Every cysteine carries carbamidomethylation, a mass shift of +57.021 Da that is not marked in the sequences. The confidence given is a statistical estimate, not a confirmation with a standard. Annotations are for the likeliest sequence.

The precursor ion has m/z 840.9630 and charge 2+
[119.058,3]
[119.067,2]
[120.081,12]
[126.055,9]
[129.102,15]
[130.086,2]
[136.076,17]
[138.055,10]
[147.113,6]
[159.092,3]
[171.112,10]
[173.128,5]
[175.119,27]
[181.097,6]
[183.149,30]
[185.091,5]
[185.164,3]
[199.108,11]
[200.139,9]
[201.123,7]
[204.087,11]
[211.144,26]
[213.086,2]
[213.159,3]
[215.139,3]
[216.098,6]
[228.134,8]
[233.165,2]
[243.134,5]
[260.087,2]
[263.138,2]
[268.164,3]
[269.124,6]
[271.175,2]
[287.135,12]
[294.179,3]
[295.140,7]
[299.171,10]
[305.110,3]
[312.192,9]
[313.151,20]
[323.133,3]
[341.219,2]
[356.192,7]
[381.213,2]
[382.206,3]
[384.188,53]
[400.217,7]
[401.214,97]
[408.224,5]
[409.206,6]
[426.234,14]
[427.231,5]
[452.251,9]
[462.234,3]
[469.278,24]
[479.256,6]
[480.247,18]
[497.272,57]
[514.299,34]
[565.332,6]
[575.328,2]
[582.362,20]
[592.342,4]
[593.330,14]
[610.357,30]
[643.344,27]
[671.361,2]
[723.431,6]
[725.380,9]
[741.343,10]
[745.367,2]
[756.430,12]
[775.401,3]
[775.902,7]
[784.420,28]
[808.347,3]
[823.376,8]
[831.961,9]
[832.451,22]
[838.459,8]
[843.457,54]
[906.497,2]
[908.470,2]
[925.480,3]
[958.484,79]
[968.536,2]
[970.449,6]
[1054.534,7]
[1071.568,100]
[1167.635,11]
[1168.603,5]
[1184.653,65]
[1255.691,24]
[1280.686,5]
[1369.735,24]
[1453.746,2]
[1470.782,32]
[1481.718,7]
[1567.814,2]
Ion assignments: 175.119 [y1] | 401.214 [y3] | 514.299 [y4] | 643.344 [y5] | 756.430 [y6] | 843.457 [y7] | 958.484 [y8] | 1071.568 [y9] | 1184.653 [y10] | 1255.691 [y11] | 1369.735 [y12] | 1470.782 [y13] | 784.420 [y14^2] | 211.144 [b2] | 312.192 [b3] | 426.234 [b4] | 497.272 [b5] | 610.357 [b6] | 838.459 [b8] | 1167.635 [b11] | 287.135 [y2-NH3] | 384.188 [y3-NH3] | 1054.534 [y9-NH3] | 1453.746 [y13-NH3] | 775.902 [y14-NH3^2] | 294.179 [b3-H2O] | 408.224 [b4-H2O] | 409.206 [b4-NH3] | 479.256 [b5-H2O] | 480.247 [b5-NH3] | 592.342 [b6-H2O] | 593.330 [b6-NH3] | 908.470 [b9-NH3] | 183.149 [a2] | 469.278 [a5] | 582.362 [a6] | 831.961 [precursor-H2O^2] | 832.451 [precursor-NH3^2] | 171.112 [int. PT-CO] | 173.128 [int. SI-CO] | 181.097 [int. PT-H2O] | 199.108 [int. PT] | 201.123 [int. SI] | 215.139 [int. IE-CO] | 216.098 [int. TN] | 243.134 [int. IE] | 295.140 [int. PTN-H2O] | 299.171 [int. NAL] | 313.151 [int. PTN] | 400.217 [int. TNAL]
Proposed peptide: LPTNALLDSIEIPER
Confidence: 0.99
PTMs: none
Monoisotopic mass: 1679.9094 Da
Error: +1.2 ppm
Matched intensity: 81%
Protein match: Choline transporter-like protein (PSYICH_LOCUS8985, A0A9P0CU11)
Location: 20-34
Species: Psylliodes chrysocephalus
Neutral mass: 1679.911 Da
Order taken from the database: P13-E14

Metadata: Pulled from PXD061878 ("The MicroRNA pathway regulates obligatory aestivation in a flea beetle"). The biological source of the sample is Psylliodes chrysocephalus. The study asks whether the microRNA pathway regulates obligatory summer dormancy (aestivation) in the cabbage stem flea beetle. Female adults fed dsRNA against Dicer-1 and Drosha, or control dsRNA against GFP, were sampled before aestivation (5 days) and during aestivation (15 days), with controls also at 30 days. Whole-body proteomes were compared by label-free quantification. Sample conditions: material: whole body, adult females (pool of 4). Enzyme used for proteolysis: trypsin. Acquisition details: instrument Q Exactive, fragmentation HCD.